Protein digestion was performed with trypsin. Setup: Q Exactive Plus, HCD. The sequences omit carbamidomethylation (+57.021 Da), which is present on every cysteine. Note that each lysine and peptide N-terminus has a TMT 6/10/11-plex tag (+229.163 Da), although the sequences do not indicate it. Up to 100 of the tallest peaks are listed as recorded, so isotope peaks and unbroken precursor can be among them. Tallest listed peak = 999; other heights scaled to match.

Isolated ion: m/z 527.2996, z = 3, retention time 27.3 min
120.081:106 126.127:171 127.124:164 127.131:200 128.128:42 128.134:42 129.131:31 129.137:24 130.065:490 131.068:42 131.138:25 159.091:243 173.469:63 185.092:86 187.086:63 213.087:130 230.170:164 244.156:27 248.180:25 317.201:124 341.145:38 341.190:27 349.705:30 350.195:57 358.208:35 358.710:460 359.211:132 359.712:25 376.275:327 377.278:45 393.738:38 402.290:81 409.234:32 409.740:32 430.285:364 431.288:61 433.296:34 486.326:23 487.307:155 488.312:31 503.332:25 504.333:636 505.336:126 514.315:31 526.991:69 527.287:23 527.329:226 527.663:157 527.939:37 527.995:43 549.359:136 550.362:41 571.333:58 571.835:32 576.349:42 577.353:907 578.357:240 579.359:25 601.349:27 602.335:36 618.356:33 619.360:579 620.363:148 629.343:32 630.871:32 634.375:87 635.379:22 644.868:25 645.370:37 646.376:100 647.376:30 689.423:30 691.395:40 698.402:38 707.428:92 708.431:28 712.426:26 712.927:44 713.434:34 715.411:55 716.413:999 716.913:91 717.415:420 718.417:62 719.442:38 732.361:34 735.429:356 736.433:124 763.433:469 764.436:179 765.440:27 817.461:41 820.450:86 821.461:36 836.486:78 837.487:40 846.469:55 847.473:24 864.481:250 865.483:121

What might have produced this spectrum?
SIFWTPDQK
P(correct): 99%
Alternative assignments: none

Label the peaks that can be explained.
[(120.08, "immonium F"), (126.13, "reporter ion"), (127.12, "reporter ion"), (127.13, "reporter ion"), (128.13, "reporter ion"), (128.13, "reporter ion"), (129.13, "reporter ion"), (129.14, "reporter ion"), (131.14, "reporter ion"), (159.09, "immonium W"), (185.09, "int. PD-CO"), (213.09, "int. PD"), (230.17, "tag ion"), (244.16, "y2-NH3^2"), (317.20, "b1"), (341.15, "int. PDQ"), (349.71, "y4-H2O^2"), (350.20, "y4-NH3^2"), (358.71, "y4^2"), (359.21, "y4^2 13C"), (359.71, "y4^2 13C2"), (376.28, "y1"), (377.28, "y1 13C"), (402.29, "a2"), (409.23, "y5^2"), (430.29, "b2"), (431.29, "b2 13C"), (486.33, "y2-H2O"), (487.31, "y2-NH3"), (488.31, "y2-NH3 13C"), (504.33, "y2"), (505.34, "y2 13C"), (549.36, "a3"), (550.36, "a3 13C"), (577.35, "b3"), (578.36, "b3 13C"), (579.36, "b3 13C2"), (601.35, "y3-H2O"), (602.34, "y3-NH3"), (619.36, "y3"), (620.36, "y3 13C"), (698.40, "y4-H2O"), (716.41, "y4"), (717.42, "y4 13C"), (718.42, "y4 13C2"), (763.43, "b4"), (764.44, "b4 13C"), (765.44, "b4 13C2"), (817.46, "y5"), (836.49, "a5"), (837.49, "a5 13C"), (846.47, "b5-H2O"), (847.47, "b5-H2O 13C"), (864.48, "b5"), (865.48, "b5 13C")]

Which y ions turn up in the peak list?
y1, y2, y3, y4 and y5.